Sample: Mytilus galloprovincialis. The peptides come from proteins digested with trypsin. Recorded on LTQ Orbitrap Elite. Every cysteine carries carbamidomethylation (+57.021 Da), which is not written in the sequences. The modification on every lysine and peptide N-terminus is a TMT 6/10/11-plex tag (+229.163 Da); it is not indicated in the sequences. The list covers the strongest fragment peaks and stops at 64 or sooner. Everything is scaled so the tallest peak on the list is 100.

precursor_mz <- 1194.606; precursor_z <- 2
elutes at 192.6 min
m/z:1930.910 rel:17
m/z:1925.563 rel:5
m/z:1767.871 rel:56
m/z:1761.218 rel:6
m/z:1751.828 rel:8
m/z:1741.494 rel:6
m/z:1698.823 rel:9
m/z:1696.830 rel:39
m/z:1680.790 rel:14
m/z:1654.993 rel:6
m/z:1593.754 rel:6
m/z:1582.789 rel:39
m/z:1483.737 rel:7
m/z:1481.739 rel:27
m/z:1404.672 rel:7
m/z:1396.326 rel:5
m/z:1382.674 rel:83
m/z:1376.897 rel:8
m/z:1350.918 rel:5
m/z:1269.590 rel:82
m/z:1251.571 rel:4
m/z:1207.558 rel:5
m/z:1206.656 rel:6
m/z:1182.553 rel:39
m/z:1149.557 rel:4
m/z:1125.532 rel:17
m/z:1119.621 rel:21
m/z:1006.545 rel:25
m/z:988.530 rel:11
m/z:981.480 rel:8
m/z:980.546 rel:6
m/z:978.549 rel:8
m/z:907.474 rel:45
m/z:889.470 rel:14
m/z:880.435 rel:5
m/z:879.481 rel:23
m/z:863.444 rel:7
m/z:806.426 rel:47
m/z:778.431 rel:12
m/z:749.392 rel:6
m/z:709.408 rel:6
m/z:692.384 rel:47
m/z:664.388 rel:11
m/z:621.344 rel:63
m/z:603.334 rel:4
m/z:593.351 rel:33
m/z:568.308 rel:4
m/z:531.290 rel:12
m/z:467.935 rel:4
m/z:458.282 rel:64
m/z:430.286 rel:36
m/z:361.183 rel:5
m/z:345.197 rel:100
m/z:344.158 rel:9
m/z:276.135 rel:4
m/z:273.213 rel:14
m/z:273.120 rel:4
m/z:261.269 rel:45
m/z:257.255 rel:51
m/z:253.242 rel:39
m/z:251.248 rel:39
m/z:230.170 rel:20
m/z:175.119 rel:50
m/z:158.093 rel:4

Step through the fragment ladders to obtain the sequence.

The precursor appears at m/z 1194.606 with charge 2+; its neutral mass is 2387.197 Da.

y series, C-terminal residue first, counted from water plus a proton (19.018):
y1 175.119: +156.101 = R
y? 361.183: +186.064 = possibly W, or A + D, or E + G (order not shown)
y? 531.290: +170.107 = possibly A + V, or G + L/I (order not shown)
y? 749.392: +218.102 = possibly A + F (order not shown)
y? 880.435: +131.043 = M
y? 981.480: +101.045 = T
y? 1125.532: +144.052 = possibly G + S (order not shown)
y? 1182.553: +57.021 = G
y? 1269.590: +87.037 = S
y? 1382.674: +113.084 = L/I
y? 1481.739: +99.065 = V
y? 1582.789: +101.050 = T
y? 1696.830: +114.041 = N
y? 1767.871: +71.041 = A
Spacing between the final y ion and MH+: 620.33 = a gap, not read here

b series, read from the N-terminus, starting from a proton (1.007):
b1 345.197: +344.190 = D with the terminal +229.16
b2 458.282: +113.085 = L/I
b3 621.344: +163.062 = Y
b4 692.384: +71.040 = A
b5 806.426: +114.042 = N
b6 907.474: +101.048 = T
b7 1006.545: +99.071 = V
b8 1119.621: +113.076 = L/I
b9 1206.656: +87.035 = S

Result: DLYANTVLSG(144.052 Da)TM(218.102 Da)(170.107 Da)(186.064 Da)R, incomplete where a mass is shown. Any L could be I.

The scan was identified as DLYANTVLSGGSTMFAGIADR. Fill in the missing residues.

GS accounts for the 144.052 gap (calc. 144.053).
FA accounts for the 218.102 gap (calc. 218.106).
GI accounts for the 170.107 gap (calc. 170.106).
AD accounts for the 186.064 gap (calc. 186.064).
Peptide mass: 2387.199 Da (calculated).

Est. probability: 99%
Labelled peaks: 175.119 y1, 361.183 y3, 531.290 y5, 749.392 y7, 880.435 y8, 981.480 y9, 1125.532 y11, 1182.553 y12, 1269.590 y13, 1382.674 y14, 1481.739 y15, 1582.789 y16, 1696.830 y17, 1767.871 y18, 345.197 b1, 458.282 b2, 621.344 b3, 692.384 b4, 806.426 b5, 907.474 b6, 1006.545 b7, 1119.621 b8, 1206.656 b9, 158.093 y1-17, 273.120 y2-17, 344.158 y3-17, 1251.571 y13-18, 603.334 b3-18, 889.470 b6-18, 988.530 b7-18, 430.286 a2, 593.351 a3, 664.388 a4, 778.431 a5, 879.481 a6, 978.549 a7, 276.135 int(FAG), 230.170 intact tag